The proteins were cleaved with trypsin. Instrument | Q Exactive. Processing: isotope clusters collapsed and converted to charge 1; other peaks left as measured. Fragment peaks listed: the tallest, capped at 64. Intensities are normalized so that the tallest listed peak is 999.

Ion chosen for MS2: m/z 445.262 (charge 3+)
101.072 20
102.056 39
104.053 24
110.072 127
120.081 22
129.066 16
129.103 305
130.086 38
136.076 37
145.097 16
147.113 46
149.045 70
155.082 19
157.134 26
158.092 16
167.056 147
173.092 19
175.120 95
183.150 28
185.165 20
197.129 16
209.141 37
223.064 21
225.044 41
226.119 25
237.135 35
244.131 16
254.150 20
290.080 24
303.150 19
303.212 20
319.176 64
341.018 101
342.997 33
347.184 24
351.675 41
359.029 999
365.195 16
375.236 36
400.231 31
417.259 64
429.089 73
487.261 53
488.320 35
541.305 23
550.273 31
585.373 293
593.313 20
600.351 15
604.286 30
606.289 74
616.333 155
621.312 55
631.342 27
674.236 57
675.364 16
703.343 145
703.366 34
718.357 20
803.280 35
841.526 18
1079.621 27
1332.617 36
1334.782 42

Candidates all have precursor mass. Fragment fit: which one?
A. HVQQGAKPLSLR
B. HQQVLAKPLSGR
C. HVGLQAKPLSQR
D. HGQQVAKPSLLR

A: HVQQGAKPLSLR. Matched fragment ions of the b and y series: 9 for A, 3 for B, 3 for C and 5 for D.

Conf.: confident, 99%
Fragment matches:
101.072: Imm-Q
110.072: Imm-H
158.092: y1-NH3
175.120: y1
209.141: a2
237.135: b2
347.184: b3-H2O
365.195: b3
375.236: y3
488.320: y4
550.273: b5
585.373: y5
593.313: a6
604.286: b6-NH3
621.312: b6
841.526: y8